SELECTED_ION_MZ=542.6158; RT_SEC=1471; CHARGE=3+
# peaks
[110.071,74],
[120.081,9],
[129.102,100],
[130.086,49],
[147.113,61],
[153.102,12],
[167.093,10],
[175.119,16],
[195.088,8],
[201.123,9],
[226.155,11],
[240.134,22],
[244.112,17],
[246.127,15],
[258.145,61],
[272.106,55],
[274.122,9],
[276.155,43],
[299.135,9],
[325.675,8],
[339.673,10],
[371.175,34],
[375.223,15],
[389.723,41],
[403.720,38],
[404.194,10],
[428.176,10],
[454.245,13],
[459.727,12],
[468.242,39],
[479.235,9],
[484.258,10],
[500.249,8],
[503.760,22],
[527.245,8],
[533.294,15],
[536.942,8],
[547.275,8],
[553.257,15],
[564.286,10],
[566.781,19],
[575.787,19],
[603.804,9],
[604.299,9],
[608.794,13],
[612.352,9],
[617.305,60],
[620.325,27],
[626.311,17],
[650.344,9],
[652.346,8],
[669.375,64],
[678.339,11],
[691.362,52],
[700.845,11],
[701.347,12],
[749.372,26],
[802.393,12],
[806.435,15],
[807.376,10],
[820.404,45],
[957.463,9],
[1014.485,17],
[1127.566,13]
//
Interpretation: (carb)-KPMVLGHEASGTVEK
P(correct): 99%
Formula: C69H116N20O23S; Precursor mass error: +0.8 ppm; Explained intensity: 68%; From protein: Sorbitol dehydrogenase (SORD, Q00796); Protein positions: 64-78; Organism: Homo sapiens; Measured neutral mass: 1624.826 Da
Assignments: 147.11 -> y1, 276.16 -> y2, 375.22 -> y3, 533.29 -> y5, 620.33 -> y6, 691.36 -> y7, 820.40 -> y8, 957.46 -> y9, 479.24 -> y9 2+, 1014.49 -> y10, 1127.57 -> y11, 564.29 -> y11 2+, 612.35 -> b5, 669.38 -> b6, 806.44 -> b7, 403.72 -> b7 2+, 468.24 -> b8 2+, 503.76 -> b9 2+, 547.28 -> b10 2+, 575.79 -> b11 2+, 626.31 -> b12 2+, 129.10 -> y1-H2O, 130.09 -> y1-NH3, 258.15 -> y2-H2O, 802.39 -> y8-H2O, 652.35 -> b6-NH3, 459.73 -> b8-NH3 2+, 566.78 -> b11-H2O 2+, 617.31 -> b12-H2O 2+, 536.94 -> precursor-NH3 3+, 167.09 -> int GH-CO, 195.09 -> int GH, 201.12 -> int TV, 110.07 -> Imm-H

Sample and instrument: The sample originates from Homo sapiens. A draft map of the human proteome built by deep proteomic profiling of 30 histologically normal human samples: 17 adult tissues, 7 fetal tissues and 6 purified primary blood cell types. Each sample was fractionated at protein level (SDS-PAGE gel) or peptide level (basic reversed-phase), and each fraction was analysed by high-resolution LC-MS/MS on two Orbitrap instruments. Proteins were subjected to digestion with trypsin. Ions fragmented via HCD.